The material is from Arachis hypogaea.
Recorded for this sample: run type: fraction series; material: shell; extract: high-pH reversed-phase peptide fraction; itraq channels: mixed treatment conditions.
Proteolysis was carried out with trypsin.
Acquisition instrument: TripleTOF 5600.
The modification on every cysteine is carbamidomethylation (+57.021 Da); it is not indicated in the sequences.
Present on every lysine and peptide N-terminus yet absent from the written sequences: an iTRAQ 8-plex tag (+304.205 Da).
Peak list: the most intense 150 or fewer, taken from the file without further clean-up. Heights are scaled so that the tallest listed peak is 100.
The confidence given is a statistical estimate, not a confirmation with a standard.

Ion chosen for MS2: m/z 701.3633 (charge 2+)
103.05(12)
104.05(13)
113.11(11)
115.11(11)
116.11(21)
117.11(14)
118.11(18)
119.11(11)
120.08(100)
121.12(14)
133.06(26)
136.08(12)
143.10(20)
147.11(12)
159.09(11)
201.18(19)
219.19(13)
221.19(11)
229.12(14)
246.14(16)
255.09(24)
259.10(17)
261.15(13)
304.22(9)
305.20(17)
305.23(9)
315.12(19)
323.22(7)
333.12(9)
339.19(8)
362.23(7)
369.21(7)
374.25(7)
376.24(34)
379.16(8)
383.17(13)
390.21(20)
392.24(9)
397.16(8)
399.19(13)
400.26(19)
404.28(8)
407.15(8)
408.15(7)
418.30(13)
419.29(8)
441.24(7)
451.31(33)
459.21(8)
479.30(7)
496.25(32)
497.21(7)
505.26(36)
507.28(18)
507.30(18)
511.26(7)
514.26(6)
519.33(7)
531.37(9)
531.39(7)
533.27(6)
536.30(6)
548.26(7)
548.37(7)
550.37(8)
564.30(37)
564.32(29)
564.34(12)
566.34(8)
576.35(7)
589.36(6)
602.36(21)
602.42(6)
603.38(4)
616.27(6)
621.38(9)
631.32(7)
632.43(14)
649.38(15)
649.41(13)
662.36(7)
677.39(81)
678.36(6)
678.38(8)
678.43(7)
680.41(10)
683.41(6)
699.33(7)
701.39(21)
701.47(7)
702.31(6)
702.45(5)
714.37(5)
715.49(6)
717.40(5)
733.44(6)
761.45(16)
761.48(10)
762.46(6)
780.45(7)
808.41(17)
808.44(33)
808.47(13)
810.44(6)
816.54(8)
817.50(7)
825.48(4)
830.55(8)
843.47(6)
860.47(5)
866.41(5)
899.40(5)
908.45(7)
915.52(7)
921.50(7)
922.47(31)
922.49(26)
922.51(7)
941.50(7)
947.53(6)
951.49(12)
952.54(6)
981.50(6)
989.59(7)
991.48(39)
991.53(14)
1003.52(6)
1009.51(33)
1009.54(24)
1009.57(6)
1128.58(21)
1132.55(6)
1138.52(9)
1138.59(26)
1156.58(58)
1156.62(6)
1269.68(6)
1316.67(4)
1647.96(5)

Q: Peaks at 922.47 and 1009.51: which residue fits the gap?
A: A gap of 87.04 fits serine (S), residue mass 87.03.

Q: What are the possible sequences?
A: AMGIMNSFIN
Estimated confidence: secure

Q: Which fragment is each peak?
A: 104.05 -> imm(M); 113.11 -> reporter; 115.11 -> reporter; 116.11 -> reporter; 117.11 -> reporter; 118.11 -> reporter; 119.11 -> reporter; 121.12 -> reporter; 133.06 -> y1; 229.12 -> y2-NH3; 246.14 -> y2; 333.12 -> internal MNS; 376.24 -> b1; 479.30 -> a2; 507.30 -> b2; 564.32 -> b3; 677.39 -> b4; 808.44 -> b5; 922.47 -> b6; 991.48 -> b7-H2O; 1009.51 -> b7; 1128.58 -> a8; 1138.59 -> b8-H2O; 1156.58 -> b8; 1269.68 -> b9

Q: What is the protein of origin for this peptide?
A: Histone H2B (Ahy_A01g003225, A0A445ESG0), residues 79 to 88; number of other genes with the same peptide: 6.

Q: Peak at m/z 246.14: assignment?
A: The ion y2 accounts for m/z 246.14: the last 2 residues (IN), charge 1+.

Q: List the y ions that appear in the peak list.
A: y1 and y2.

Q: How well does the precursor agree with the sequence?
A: Theoretical m/z 701.3622; mass error +1.5 ppm.